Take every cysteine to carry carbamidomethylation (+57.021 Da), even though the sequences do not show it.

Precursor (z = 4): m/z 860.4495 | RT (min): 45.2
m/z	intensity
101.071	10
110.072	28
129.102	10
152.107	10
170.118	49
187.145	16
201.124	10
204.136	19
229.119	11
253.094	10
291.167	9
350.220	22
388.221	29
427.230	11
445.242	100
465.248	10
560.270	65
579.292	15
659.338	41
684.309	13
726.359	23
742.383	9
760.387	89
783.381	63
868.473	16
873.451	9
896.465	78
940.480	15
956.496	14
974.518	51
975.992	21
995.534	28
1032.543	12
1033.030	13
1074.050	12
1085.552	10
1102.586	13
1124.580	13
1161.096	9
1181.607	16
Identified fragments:
204.136 → y2
291.167 → y3
388.221 → y4
445.242 → y5
560.270 → y6
659.338 → y7
760.387 → y8
974.518 → y9
1102.586 → y10
350.220 → b3
465.248 → b4
579.292 → b5
726.359 → b6
783.381 → b7
896.465 → b8
995.534 → b9
1124.580 → b10
1181.607 → b11
940.480 → b17(2+)
975.992 → b18(2+)
1032.543 → b19(2+)
129.102 → y1-18
427.230 → y5-18
1085.552 → y10-17
1074.050 → b20-18(2+)
868.473 → a8
201.124 → internal-TV
229.119 → internal-VE
253.094 → internal-HD
101.071 → imm(Q)
110.072 → imm(H)
Plausible peptides:
1. VIHDNFGIVEGLM[Oxidation]TTVHAITATQK[hydroxyisobutyryl]TVDGPSGK [90%]
Mods: oxidation on M13 and hydroxyisobutyrylation on K24
Formula: C150H244N40O50S
Error: +5.5 ppm
Matched intensity: 86%
Backbone bonds with an ion: 21 of 31

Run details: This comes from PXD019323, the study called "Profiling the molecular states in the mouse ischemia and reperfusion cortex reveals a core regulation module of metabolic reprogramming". Species: Mus musculus. enzyme=trypsin. Note that the data were acquired on Q Exactive Plus with HCD fragmentation.